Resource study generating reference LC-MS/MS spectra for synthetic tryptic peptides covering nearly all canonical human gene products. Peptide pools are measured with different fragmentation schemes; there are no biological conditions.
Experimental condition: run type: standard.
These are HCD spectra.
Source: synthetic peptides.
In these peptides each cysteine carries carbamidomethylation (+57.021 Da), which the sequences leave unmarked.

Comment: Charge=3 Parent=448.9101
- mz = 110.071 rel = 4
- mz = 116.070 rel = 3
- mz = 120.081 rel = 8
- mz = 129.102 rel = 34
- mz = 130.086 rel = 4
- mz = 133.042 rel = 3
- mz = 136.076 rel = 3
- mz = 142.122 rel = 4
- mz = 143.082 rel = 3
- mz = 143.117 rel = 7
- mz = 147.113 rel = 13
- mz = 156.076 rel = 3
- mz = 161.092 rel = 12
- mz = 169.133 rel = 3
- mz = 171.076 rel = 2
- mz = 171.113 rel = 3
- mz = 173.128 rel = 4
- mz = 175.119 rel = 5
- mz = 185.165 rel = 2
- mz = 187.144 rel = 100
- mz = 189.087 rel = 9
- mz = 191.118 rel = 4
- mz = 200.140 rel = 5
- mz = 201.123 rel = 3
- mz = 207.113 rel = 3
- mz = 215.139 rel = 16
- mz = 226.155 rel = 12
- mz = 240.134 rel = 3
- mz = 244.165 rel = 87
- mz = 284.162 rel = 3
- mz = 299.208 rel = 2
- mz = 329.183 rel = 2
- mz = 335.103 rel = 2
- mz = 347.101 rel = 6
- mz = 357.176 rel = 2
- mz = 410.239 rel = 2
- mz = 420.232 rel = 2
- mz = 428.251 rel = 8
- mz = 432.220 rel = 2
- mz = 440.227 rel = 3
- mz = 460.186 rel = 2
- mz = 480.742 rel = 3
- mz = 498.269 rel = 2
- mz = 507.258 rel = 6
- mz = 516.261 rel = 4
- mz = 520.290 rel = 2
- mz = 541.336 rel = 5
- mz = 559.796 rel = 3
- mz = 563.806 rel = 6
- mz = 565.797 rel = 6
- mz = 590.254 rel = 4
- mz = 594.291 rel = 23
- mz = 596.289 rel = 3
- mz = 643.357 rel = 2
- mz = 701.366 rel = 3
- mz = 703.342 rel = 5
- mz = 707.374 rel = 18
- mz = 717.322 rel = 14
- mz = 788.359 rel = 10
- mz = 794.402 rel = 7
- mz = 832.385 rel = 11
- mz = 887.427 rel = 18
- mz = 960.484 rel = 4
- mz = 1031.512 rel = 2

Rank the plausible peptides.
* TIVAKEICADPK [0.99]

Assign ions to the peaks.
y1-H2O: 129.10
y1-NH3: 130.09
imm. C(cam): 133.04
internal VA-CO: 143.12
y1: 147.11
internal VA: 171.11
a2: 187.14
internal AK: 200.14
b2: 215.14
y2-H2O: 226.16
y2: 244.17
internal VAK: 299.21
internal AKE: 329.18
internal CAD: 347.10
internal VAKE: 428.25
internal ICAD: 460.19
y8^2+: 480.74
y9-H2O^2+: 507.26
y9^2+: 516.26
y10^2+: 565.80
y5: 590.25
y6: 703.34
y7: 832.39
y8: 960.48
y9: 1031.51

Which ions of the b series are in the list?
b2.

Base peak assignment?
The ion a2 gives the peak at m/z 187.144; it corresponds to the first 2 residues (TI), charge 1+, minus CO.

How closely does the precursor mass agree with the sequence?
Against the calculated m/z of 448.9112, the error is -2.5 ppm.